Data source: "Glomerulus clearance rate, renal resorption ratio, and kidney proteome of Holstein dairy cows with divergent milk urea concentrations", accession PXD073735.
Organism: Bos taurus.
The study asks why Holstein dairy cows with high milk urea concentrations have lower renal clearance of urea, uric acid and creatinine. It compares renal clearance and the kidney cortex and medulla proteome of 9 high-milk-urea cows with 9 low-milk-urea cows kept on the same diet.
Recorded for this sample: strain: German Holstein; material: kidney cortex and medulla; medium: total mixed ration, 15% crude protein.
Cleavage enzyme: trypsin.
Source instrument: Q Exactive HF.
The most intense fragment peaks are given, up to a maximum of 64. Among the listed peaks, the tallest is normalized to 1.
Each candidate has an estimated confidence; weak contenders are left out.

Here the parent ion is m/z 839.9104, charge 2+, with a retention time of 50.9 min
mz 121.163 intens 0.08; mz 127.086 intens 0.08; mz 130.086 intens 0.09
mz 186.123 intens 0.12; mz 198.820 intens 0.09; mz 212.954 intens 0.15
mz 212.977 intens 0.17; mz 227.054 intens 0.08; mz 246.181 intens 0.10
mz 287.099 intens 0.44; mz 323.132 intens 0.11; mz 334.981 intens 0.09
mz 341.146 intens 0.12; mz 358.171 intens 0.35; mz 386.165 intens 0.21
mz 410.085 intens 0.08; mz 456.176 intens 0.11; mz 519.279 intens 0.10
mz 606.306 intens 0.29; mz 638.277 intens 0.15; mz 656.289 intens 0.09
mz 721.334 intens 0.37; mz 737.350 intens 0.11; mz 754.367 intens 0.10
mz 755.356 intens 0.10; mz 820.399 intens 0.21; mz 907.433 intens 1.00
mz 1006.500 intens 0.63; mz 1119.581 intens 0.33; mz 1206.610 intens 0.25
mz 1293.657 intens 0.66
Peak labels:
y2: 246.181
y5: 519.279
y6: 606.306
y7: 721.334
y8: 820.399
y9: 907.433
y10: 1006.500
y11: 1119.581
y12: 1206.610
y13: 1293.657
b3: 287.099
b4: 386.165
y1-NH3: 130.086
b5-NH3: 456.176
b7-NH3: 656.289
b8-H2O: 754.367
b8-NH3: 755.356
a4: 358.171
Sequences that fit:
1. GDNVSSLVSVDSGSEVK [very strong]
PTMs: none
Molecular formula: C68H115N19O30
Theoretical neutral mass: 1677.8057 Da
Intensity explained: 79%